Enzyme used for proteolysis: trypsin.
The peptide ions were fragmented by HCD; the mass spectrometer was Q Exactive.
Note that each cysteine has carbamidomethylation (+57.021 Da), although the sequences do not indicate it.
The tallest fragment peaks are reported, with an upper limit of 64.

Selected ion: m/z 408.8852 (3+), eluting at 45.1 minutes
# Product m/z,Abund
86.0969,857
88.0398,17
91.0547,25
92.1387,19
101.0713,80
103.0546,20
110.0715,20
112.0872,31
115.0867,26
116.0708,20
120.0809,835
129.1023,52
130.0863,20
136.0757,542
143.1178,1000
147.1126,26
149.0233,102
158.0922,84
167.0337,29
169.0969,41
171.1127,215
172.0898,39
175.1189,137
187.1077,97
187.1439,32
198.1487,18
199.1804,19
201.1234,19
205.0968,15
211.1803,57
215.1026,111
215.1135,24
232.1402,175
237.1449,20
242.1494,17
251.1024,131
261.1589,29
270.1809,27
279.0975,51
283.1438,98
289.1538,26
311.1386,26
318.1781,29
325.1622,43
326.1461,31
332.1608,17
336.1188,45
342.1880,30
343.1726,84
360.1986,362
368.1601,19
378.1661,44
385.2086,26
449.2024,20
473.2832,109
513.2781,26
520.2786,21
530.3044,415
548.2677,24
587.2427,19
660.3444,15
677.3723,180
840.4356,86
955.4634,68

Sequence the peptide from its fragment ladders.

At charge 3+, a precursor m/z of 408.8852 gives a neutral mass of 1223.634 Da.

In the y series, reading runs from the C-terminus and begins at water plus a proton (19.018):
y1 175.1189: +156.1011 = R
y2 232.1402: +57.0213 = G
y3 360.1986: +128.0584 = Q
y4 473.2832: +113.0846 = L/I
y5 530.3044: +57.0212 = G
y6 677.3723: +147.0679 = F
y7 840.4356: +163.0633 = Y
y8 955.4634: +115.0278 = D
Beyond the last y ion, up to the whole peptide (MH+): 269.18 = maybe L/I + R; order not shown

With a proton (1.007) as the starting point, the b ladder from the N-terminus reads:
b2 171.1127: +170.1054 = maybe A + V, or G + L/I; order not shown
b3 270.1809: +99.0682 = V
b4 385.2086: +115.0277 = D
b5 548.2677: +163.0591 = Y

Result: [gap 170.1054]VDYFGLQGR, incomplete where a mass is shown. Any L could be I.

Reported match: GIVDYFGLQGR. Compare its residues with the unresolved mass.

170.1054 = GI (calculated 170.106)
Whole peptide: calculated 1223.630 Da, measured 1223.634.

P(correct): 0.99
Fragment ions: y(1) (175.1189) | y(2) (232.1402) | y(3) (360.1986) | y(4) (473.2832) | y(4) 2+ (237.1449) | y(5) (530.3044) | y(6) (677.3723) | y(7) (840.4356) | y(8) (955.4634) | b(2) (171.1127) | b(3) (270.1809) | b(4) (385.2086) | b(5) (548.2677) | y(1)-NH3 (158.0922) | y(2)-NH3 (215.1135) | y(3)-H2O (342.1880) | y(3)-NH3 (343.1726) | y(3)-NH3 2+ (172.0898) | y(5)-NH3 (513.2781) | y(6)-NH3 (660.3444) | a(2) (143.1178) | a(5) (520.2786) | int. VD-CO (187.1077) | int. FG (205.0968) | int. VD (215.1026) | int. LQ (242.1494) | int. DY-CO (251.1024) | int. DY (279.0975) | int. YF-CO (283.1438) | int. YF (311.1386) | int. FGL (318.1781) | int. YFG (368.1601) | int. VDY (378.1661) | L/I immonium (86.0969) | D immonium (88.0398) | Q immonium (101.0713) | R-NH3 immonium (112.0872) | F immonium (120.0809) | Y immonium (136.0757)